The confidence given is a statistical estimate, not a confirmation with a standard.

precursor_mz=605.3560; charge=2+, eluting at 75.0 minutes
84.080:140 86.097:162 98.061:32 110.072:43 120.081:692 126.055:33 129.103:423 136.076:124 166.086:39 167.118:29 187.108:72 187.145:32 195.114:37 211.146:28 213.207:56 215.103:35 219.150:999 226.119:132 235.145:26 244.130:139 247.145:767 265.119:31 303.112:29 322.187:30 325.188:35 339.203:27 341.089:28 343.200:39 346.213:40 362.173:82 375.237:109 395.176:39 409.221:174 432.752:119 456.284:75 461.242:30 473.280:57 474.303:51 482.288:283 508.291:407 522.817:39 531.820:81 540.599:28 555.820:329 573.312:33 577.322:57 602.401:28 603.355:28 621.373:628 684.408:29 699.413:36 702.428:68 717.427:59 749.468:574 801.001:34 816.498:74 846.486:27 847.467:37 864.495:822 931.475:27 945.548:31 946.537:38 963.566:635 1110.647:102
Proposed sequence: VFVDKLVSRF
Confidence in the match: confident
Modified residues: none | Molecular formula: C58H92N14O14 | Calculated monoisotopic mass: 1208.6917 Da | Cleavages seen: 9 of 9 | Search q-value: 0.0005 | From protein: Transmembrane protein 131 (TMEM131, Q92545) | Residues: 876-885 | Measured neutral mass: 1208.697 Da
Fragment annotation:
219.150  a2
864.495  y7
247.145  b2
120.081  Imm-F
963.566  y8
621.373  y5
749.468  y6
508.291  y4
555.820  y9++
482.288  y8++
409.221  y3
86.097  Imm-L/I
84.080  Imm-K-NH3
244.130  int DK
432.752  y7++
375.237  y6++
1110.647  y9
362.173  int FVD
456.284  int VDKL
187.108  int VS
702.428  b6
473.280  y8-H2O++
346.213  b3
166.086  y1
343.200  b6-NH3++
522.817  b9++
946.537  y8-NH3
847.467  y7-NH3
215.103  int VD
945.548  y8-H2O
461.242  b4
322.187  y2
684.408  b6-H2O
603.355  y5-H2O
846.486  y7-H2O

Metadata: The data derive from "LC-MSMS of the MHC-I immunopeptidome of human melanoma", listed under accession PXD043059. The specimen is from Homo sapiens. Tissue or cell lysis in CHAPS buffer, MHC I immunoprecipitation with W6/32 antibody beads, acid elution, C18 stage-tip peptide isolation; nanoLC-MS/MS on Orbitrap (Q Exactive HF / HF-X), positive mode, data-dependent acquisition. Sample conditions: extract: MHC class I immunoprecipitated peptides. No protease digestion was performed before the peptides were measured.